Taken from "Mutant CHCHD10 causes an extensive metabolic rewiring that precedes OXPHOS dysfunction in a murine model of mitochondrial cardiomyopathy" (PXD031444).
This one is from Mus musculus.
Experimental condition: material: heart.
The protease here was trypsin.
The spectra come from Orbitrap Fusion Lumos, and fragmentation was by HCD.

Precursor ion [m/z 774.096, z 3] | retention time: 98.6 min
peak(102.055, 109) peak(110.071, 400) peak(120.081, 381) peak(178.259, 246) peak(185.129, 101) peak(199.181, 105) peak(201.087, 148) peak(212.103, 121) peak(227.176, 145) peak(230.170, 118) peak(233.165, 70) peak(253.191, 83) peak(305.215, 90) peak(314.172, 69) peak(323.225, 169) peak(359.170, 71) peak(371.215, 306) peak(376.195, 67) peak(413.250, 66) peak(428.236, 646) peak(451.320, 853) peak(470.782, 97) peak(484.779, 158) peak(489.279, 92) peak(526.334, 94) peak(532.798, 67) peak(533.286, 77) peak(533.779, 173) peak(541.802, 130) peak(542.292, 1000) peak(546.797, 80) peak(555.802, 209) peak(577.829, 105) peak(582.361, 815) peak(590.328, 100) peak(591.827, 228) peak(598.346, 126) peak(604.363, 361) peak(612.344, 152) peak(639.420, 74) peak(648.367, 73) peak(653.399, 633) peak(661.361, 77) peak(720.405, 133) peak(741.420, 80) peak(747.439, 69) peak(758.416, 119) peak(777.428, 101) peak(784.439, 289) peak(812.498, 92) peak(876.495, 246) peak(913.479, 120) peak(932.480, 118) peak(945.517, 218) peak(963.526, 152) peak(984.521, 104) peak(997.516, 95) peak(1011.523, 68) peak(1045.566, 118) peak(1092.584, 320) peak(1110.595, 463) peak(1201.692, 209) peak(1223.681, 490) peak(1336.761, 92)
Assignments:
- y(1), 451.32
- y(2), 582.36
- y(3), 653.40
- y(4), 784.44
- y(5), 913.48
- y(6), 984.52
- b(2), 227.18
- b(6), 720.41
- b(7), 777.43
- b(8), 876.50
- b(9), 963.53
- b(10), 1110.60
- b(10)++, 555.80
- b(11), 1223.68
- b(11)++, 612.34
- b(12), 1336.76
- b(9)-H2O, 945.52
- b(10)-H2O, 1092.58
- b(10)-H2O++, 546.80
- a(2), 199.18
- int. LA, 185.13
- int. AE, 201.09
- int. LAE, 314.17
- Imm-E, 102.06
- Imm-H, 110.07
- Imm-F, 120.08
- cleaved tag, 305.22
Match: LLVEHQGVSFLLAEMAMK[TMTpro] (99%)
Modifications: a TMTpro tag on K18; Formula: C99[13C]7H175N23[15N]2O28S2; Explained intensity: 54%; Backbone bonds with an ion: 13 of 17; Protein: Medium-chain specific acyl-CoA dehydrogenase, mitochondrial (Acadm, P45952); Measured neutral mass: 2319.266 Da; Stretches of unproven order: V3-Q6